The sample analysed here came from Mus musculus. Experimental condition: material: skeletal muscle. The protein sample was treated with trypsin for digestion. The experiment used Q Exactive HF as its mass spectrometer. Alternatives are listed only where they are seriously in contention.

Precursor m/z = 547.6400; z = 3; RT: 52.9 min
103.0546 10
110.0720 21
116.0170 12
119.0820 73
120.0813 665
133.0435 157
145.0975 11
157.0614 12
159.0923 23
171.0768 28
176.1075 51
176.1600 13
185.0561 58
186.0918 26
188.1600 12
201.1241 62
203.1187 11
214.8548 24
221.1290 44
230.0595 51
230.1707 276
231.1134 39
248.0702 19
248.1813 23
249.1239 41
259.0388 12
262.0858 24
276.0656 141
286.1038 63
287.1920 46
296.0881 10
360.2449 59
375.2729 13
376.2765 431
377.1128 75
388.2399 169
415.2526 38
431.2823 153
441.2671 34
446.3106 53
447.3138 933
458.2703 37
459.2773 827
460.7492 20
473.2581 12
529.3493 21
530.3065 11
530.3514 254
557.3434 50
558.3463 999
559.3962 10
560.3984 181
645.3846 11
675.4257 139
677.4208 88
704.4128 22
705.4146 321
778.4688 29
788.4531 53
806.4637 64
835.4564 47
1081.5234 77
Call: [TMT6plex]-GTAVFTC[Carbamidomethyl]DIAK[TMT6plex] - 90%
Modifications: a TMT 6/10/11-plex tag on the N-terminus, carbamidomethylation on C7 and a TMT 6/10/11-plex tag on K11
Chemical formula: C67[13C]8H123N15[15N]2O21S
Error: -1.7 ppm
Matched intensity: 88%
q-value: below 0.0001
Taxon: Mus musculus
Observed mass: 1639.898 Da
Order not fixed by the main ion series: none
Labelled peaks:
120.0813 → immonium F
133.0435 → immonium C(cam)
221.1290 → internal-FT-CO
230.1707 → cleaved tag
231.1134 → internal-FT-H2O
248.0702 → internal-C[Carbamidomethyl]D-CO
249.1239 → internal-FT
262.0858 → internal-TC[Carbamidomethyl]
276.0656 → internal-C[Carbamidomethyl]D
287.1920 → b1
360.2449 → a2
376.2765 → y1
377.1128 → internal-TC[Carbamidomethyl]D
388.2399 → b2
431.2823 → a3
441.2671 → b3-H2O
447.3138 → y2
459.2773 → b3
530.3514 → a4
558.3463 → b4
560.3984 → y3
675.4257 → y4
677.4208 → a5
705.4146 → b5
778.4688 → a6
788.4531 → b6-H2O
806.4637 → b6
835.4564 → y5
1081.5234 → b8